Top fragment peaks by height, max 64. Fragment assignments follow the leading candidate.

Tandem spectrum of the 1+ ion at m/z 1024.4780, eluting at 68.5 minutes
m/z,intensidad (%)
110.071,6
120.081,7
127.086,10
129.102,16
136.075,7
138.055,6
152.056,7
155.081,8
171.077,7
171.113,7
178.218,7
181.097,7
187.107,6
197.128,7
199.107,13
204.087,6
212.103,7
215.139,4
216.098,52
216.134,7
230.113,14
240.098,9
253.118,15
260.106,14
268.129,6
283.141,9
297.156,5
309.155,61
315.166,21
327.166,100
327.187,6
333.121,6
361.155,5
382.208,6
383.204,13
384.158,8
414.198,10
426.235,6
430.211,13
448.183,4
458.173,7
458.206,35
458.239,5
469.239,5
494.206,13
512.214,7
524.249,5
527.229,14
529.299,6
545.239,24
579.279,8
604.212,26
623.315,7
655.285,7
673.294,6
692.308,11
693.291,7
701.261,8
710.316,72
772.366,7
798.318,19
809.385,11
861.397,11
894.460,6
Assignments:
  120.081 Imm-F
  216.098 b2
  253.118 y2
  309.155 int. PTQ-H2O
  315.166 b3
  327.166 int. PTQ
  361.155 int. TQM
  384.158 y3
  426.235 int. QVPT
  448.183 int. TQMS
  458.206 int. PTQM
  494.206 y4-H2O
  512.214 y4
  545.239 int. PTQMS
  623.315 b6-H2O
  692.308 y6-H2O
  693.291 y6-NH3
  710.316 y6
  772.366 b7
  809.385 y7
Proposed sequence: SQVPTQMSF
Estimated confidence: 99%
Modified residues: none; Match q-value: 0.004; Protein match: Short transient receptor potential channel 4-associated protein (TRPC4AP, Q8TEL6); Location: 660-668; Observed mass: 1023.471 Da; Residues whose order the peaks leave open: S1-Q2, P4-T5, S8-F9

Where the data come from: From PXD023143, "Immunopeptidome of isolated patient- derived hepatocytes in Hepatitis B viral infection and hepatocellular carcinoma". Species sampled: Homo sapiens. Sample conditions: extract: HLA-I bound peptides (immunoprecipitation). Enzyme field: none; sample not digested. Instrument: Orbitrap Fusion Lumos; fragmentation: HCD.